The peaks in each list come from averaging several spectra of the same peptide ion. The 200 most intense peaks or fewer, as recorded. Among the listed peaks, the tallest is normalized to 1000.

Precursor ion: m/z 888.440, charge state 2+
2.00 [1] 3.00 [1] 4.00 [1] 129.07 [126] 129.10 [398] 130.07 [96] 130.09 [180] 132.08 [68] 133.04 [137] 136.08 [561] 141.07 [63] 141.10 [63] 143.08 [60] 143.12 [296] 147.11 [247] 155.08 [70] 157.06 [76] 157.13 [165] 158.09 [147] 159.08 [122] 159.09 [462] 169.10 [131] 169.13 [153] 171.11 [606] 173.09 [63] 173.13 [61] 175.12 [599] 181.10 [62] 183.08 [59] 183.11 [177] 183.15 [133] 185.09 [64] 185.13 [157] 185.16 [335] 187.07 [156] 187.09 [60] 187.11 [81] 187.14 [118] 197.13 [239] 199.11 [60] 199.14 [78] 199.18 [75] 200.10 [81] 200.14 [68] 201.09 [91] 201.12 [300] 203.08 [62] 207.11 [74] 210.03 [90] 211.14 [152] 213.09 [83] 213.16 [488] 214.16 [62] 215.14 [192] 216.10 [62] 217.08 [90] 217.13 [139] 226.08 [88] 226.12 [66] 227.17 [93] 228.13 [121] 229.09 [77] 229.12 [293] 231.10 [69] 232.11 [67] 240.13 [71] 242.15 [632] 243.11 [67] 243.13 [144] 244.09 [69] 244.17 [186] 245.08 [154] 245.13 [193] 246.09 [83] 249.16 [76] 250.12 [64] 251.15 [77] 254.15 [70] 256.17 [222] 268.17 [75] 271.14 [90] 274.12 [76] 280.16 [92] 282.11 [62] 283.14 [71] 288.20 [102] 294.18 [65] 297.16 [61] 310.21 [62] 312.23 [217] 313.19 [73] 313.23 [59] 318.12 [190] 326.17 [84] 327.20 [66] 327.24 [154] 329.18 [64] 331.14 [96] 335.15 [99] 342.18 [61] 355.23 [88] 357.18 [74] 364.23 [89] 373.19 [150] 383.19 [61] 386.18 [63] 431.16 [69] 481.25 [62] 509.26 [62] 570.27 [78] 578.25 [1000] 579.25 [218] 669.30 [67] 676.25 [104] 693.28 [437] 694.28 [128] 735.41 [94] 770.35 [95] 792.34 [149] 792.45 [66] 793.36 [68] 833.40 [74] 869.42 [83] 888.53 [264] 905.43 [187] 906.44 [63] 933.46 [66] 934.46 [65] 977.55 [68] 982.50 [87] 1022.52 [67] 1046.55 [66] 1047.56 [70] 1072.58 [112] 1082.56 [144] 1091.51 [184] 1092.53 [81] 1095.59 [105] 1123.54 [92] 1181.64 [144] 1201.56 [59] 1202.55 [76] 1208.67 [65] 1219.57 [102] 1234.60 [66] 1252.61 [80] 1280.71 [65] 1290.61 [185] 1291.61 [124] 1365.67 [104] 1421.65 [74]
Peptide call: VAALMAQWLVN(deam)GWC(cam)R (0.99)
Formula: C80H122N22O20S2
Calculated mass: 1774.8647 Da
Explained intensity: 34%
Cleavages seen: 12 of 14
From protein: Ribosomal RNA large subunit methyltransferase M (rlmM, P0ADR6)
Taxon: Escherichia coli
Order taken from the database: V1-A2, G12-W13
Identified fragments: 133.04 Imm-C(cam); 143.12 a2; 158.09 y1-17; 159.09 Imm-W; 171.11 b2; 175.12 y1; 242.15 b3; 256.17 internal AAL; 318.12 y2-17; 327.24 a4; 331.14 internal MAQ; 335.15 y2; 355.23 b4; 386.18 internal AQW; 578.25 y4; 579.25 y4 M+1; 676.25 y5-17; 693.28 y5; 694.28 y5 M+1; 792.34 y6; 793.36 y6 M+1; 905.43 y7; 906.44 y7 M+1; 1091.51 y8; 1202.55 y9-17; 1219.57 y9; 1290.61 y10; 1291.61 y10 M+1; 1421.65 y11

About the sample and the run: The origin of the sample is Escherichia coli. Fragmented by HCD.